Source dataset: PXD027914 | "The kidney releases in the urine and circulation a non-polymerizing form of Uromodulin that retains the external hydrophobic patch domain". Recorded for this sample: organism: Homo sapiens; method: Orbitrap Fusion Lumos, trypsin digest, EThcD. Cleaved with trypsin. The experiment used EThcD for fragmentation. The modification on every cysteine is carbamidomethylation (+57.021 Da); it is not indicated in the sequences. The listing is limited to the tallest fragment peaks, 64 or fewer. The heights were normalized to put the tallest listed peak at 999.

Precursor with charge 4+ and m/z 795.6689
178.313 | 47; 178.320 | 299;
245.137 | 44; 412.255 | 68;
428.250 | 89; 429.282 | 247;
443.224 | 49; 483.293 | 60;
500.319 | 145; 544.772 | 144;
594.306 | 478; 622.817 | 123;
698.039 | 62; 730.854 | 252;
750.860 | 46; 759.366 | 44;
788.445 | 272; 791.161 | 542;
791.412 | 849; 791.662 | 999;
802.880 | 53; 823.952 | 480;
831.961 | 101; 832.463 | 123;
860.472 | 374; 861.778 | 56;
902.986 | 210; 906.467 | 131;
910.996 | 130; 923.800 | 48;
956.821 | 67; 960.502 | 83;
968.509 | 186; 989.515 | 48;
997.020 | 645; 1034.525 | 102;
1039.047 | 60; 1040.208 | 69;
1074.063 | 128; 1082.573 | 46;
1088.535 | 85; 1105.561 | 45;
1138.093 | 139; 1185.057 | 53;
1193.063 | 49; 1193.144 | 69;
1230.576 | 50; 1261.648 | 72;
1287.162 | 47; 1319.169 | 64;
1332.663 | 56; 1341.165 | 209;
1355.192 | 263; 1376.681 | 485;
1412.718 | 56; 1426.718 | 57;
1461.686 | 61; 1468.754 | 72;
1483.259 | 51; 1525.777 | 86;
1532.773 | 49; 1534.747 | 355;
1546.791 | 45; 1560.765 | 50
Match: AQIVADYQQAVGDTGSPEVQVALLTHNINK
Estimated probability: 0.90
Other contenders: none found
Modified residues: none
Explained intensity: 74%
Observed mass: 3178.646 Da
Order not fixed by the main ion series: Q2-V4, D6-Q8, P17-H26, N27-I28
Interpreted peaks: y14 2+ (788.445); y15 2+ (831.961); y16 2+ (860.472); y17 2+ (910.996); y18 2+ (968.509); y19 2+ (997.020); y20 3+ (698.039); z2 (245.137); z15 2+ (823.952); z17 2+ (902.986); z18 2+ (960.502); z21 2+ (1074.063); z22 2+ (1138.093); z25 2+ (1341.165); z29 2+ (1546.791); b4 (412.255); b5 (483.293); b10 (1088.535); c4 (429.282); c5 (500.319); c8 (906.467); c9 (1034.525); c10 (1105.561); c12 (1261.648); c13 (1376.681); c15 (1534.747); c26 2+ (1355.192); c28 2+ (1468.754); c29 2+ (1525.777); prec-H2O 4+ (791.161); prec-NH3 4+ (791.412); prec-NH3 4+ M+1 (791.662); y15 2+ M+1 (832.463)